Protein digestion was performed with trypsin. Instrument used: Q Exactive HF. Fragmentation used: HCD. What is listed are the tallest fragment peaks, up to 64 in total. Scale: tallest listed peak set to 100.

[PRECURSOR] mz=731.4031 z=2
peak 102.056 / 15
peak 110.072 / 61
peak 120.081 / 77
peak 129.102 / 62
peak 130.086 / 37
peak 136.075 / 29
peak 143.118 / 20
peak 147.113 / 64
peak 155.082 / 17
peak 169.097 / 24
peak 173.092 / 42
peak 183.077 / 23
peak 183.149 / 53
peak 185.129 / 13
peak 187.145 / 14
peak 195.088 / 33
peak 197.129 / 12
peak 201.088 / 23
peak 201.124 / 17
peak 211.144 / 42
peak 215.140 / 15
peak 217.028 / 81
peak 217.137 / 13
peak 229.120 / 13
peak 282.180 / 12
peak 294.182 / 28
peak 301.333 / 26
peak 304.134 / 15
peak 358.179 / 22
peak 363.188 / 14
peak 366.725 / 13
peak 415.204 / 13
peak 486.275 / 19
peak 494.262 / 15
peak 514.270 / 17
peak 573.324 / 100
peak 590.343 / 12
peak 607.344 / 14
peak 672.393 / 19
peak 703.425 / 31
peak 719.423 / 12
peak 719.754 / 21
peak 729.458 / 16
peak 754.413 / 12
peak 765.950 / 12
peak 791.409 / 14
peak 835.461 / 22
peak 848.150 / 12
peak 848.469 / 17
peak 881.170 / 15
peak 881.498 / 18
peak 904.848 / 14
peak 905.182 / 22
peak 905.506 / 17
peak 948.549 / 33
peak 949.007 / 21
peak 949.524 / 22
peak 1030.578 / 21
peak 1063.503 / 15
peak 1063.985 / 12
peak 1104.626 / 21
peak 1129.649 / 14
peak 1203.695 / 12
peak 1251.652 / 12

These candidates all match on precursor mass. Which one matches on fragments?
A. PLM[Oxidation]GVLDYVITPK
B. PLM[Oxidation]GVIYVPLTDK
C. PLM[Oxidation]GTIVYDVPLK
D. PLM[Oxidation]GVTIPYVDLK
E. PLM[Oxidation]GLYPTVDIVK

B, namely PLM[Oxidation]GVIYVPLTDK. Matched b and y ions stand at 9 for A, 12 for B, 6 for C, 8 for D and 6 for E.

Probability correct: 0.99
Explained peaks: y1 147.113, y3 363.188, y5 573.324, y6 672.393, y7 835.461, y8 948.549, y10 1104.626, y11 1251.652, b2 211.144, b3 358.179, b4 415.204, b5 514.270, y1-H2O 129.102, y1-NH3 130.086, y9-NH3 1030.578, b3-CH4SO 294.182, a2 183.149, a5 486.275, int. M[Oxidation]GV 304.134, Y immonium 136.075